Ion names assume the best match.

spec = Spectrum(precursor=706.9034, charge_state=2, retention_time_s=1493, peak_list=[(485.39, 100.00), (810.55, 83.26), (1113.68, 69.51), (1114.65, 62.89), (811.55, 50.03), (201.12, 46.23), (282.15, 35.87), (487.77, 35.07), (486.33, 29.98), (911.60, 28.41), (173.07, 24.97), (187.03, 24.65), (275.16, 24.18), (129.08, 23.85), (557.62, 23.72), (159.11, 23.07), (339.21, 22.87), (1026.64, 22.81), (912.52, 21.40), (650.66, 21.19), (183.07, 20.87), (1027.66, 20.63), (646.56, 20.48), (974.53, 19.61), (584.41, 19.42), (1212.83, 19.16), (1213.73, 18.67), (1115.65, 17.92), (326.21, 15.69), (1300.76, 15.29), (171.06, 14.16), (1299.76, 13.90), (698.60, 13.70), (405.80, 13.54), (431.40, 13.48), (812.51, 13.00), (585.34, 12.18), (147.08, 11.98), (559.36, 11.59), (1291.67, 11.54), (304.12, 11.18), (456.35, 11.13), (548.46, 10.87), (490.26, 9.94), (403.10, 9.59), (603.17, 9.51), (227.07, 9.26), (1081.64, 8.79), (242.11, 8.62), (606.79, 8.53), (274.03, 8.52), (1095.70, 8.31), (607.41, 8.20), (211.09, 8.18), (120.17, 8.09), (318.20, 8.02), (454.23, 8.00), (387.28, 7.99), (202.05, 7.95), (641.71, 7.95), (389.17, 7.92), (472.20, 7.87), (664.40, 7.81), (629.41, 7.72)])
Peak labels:
147.08: y1 +K
275.16: y2 +K
485.39: y4 +PI
584.41: y5 +V
810.55: y7 +PE
405.80: y7^2
911.60: y8 +T
456.35: y8^2
1026.64: y9 +D
1113.68: y10 +S
557.62: y10^2
1212.83: y11 +V
606.79: y11^2
1299.76: y12 +S
650.66: y12^2
201.12: b2 +IS
387.28: b4 +VS
129.08: y1-18
183.07: b2-18
282.15: b3-18
173.07: a2
486.33: y4+i
811.55: y7+i
Top candidate: ISVSDTPEVPIKK
How sure: 0.99
Runners-up: none
Modified residues: none
Calculated monoisotopic mass: 1411.7922 Da
Mass error: +0.0 ppm
Protein: Dual specificity protein phosphatase 15 (Dusp15, Q8R4V2)
Residues: 53-65
Protein's organism: Mus musculus
Order taken from the database: P7-E8, P10-I11

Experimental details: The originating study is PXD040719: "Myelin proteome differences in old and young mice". Origin (species): Mus musculus. Sample details: strain: C57BL/6J; material: sciatic nerve myelin fraction (pooled nerves); extract: myelin isolated by sucrose gradient ultracentrifugation. Digestion of the proteins employed trypsin. The spectra come from Orbitrap Fusion Lumos, and fragmentation was by HCD. Fragment masses are of low resolution, good to about 0.5 m/z.